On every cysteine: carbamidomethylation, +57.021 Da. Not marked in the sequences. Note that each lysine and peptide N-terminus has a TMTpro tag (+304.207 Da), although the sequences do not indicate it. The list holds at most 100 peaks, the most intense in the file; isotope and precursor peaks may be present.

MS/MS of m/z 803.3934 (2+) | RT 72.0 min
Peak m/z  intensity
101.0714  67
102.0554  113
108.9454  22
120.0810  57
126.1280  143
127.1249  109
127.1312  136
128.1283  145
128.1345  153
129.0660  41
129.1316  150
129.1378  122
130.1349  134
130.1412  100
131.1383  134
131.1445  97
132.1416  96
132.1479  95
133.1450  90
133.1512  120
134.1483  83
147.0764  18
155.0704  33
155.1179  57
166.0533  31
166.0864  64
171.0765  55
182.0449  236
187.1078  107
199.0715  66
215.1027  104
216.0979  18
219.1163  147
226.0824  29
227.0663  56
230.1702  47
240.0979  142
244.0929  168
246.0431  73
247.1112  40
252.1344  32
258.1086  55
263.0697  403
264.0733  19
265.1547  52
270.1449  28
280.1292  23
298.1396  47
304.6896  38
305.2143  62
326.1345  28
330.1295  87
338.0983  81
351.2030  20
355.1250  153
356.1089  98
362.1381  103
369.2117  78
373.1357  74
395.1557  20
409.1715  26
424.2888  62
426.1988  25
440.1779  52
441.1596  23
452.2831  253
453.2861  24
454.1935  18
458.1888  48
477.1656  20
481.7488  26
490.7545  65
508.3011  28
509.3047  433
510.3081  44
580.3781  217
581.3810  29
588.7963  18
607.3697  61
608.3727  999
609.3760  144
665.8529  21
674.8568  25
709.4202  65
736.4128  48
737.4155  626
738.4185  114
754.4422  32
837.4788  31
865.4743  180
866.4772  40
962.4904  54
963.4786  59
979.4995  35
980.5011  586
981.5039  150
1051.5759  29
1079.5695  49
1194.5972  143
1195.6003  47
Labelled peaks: y1 = 166.0864 | y2 = 265.1547 | b1 = 452.2831 | b2 = 509.3047 | b3 = 608.3727 | b4 = 737.4155 | b5 = 865.4743 | b6 = 980.5011 | b7 = 1079.5695 | b8 = 1194.5972 | b6-H2O = 962.4904 | b6-NH3 = 963.4786 | a1 = 424.2888 | a3 = 580.3781 | a4 = 709.4202 | a5 = 837.4788 | a7 = 1051.5759 | int(DV-CO) = 187.1078 | int(DV) = 215.1027 | int(QD-CO) = 216.0979 | int(M[Oxidation]V-CO) = 219.1163 | int(EQ-H2O) = 240.0979 | int(QD) = 244.0929 | int(M[Oxidation]V) = 247.1112 | int(EQ) = 258.1086 | int(DM[Oxidation]) = 263.0697 | int(DVD) = 330.1295 | int(EQD-H2O) = 355.1250 | int(VDM[Oxidation]) = 362.1381 | int(EQD) = 373.1357 | int(QDVD) = 458.1888 | int(DVDM[Oxidation]) = 477.1656 | imm(Q) = 101.0714 | imm(E) = 102.0554 | imm(F) = 120.0810 | cleaved tag = 305.2143 | tag reporter = 126.1280 | tag reporter = 127.1249 | tag reporter = 127.1312 | tag reporter = 128.1283 | tag reporter = 128.1345 | tag reporter = 129.1316 | tag reporter = 129.1378 | tag reporter = 130.1349 | tag reporter = 130.1412 | tag reporter = 131.1383 | tag reporter = 131.1445 | tag reporter = 132.1416 | tag reporter = 132.1479 | tag reporter = 133.1450 | tag reporter = 133.1512 | tag reporter = 134.1483 | int(DM[Oxidation]) 13C = 264.0733 | b1 13C = 453.2861 | b2 13C = 510.3081 | a3 13C = 581.3810 | b3 13C = 609.3760 | b4 13C = 738.4185 | b5 13C = 866.4772 | b6 13C = 981.5039 | b8 13C = 1195.6003
Suggested sequence: FGVEQDVDM[Oxidation]VF
Estimated confidence: 0.99
Chemical formula: C66[13C]7H109N13[15N]2O23S | Precursor mass error: +0.3 ppm | Intensity explained: 83% | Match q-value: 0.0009 | Organism: Homo sapiens | Precursor neutral mass: 1604.772 Da | Specificity: one end was not made by the enzyme | Stretches of unproven order: none

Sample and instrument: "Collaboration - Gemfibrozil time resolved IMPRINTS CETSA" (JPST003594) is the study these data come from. Species sampled: Homo sapiens. Proteolysis was carried out with trypsin. Spectra were acquired by HCD fragmentation; the instrument was Q Exactive.